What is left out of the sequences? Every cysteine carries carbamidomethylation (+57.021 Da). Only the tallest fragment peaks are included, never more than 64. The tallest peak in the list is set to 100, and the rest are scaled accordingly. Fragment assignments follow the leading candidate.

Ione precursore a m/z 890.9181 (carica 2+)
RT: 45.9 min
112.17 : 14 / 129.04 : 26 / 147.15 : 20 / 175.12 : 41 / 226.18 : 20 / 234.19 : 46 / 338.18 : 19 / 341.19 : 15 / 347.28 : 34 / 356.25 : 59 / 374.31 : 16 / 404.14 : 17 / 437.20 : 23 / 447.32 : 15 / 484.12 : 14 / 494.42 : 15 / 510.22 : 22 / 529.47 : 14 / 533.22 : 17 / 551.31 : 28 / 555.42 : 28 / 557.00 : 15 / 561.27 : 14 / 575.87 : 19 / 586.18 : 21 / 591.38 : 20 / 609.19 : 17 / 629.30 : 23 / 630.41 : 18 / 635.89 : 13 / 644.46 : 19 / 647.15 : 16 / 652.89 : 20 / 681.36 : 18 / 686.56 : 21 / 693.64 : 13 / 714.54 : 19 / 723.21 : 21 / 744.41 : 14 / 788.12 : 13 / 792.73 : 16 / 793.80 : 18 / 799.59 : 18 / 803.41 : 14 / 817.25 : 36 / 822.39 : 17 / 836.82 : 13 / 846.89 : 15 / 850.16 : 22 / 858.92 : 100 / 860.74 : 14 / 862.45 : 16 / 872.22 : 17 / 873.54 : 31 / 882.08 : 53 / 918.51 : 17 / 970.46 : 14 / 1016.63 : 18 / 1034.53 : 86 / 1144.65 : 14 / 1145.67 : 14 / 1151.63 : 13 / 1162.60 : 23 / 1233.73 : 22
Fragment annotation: 147.15 y1, 234.19 y2, 347.28 y3, 494.42 y4, 551.31 y5, 822.39 y7, 1034.53 y9, 1162.60 y10, 1233.73 y11, 681.36 y12 2+, 862.45 y16 2+, 644.46 b13 2+, 129.04 y1-H2O, 1144.65 y10-H2O, 591.38 a7, 882.08 prec-H2O 2+
Peptide: GGTGM[+15.9949]QAQPDRDGFLSK, probability 0.99
Modifications: oxidation on M5 | Elemental formula: C73H117N23O27S | Bonds covered: 11 of 16 | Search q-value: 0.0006 | Measured neutral mass: 1779.822 Da

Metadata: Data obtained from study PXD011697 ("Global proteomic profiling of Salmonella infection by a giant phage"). The sample analysed here came from Salmonella phage SPN3US. Conditions of this sample: material: cells; medium: M9CA medium with glucose. Peptides were produced with trypsin as the protease. Acquisition instrument: Orbitrap Fusion Lumos. MS2 resolution: low (0.5 m/z tolerance).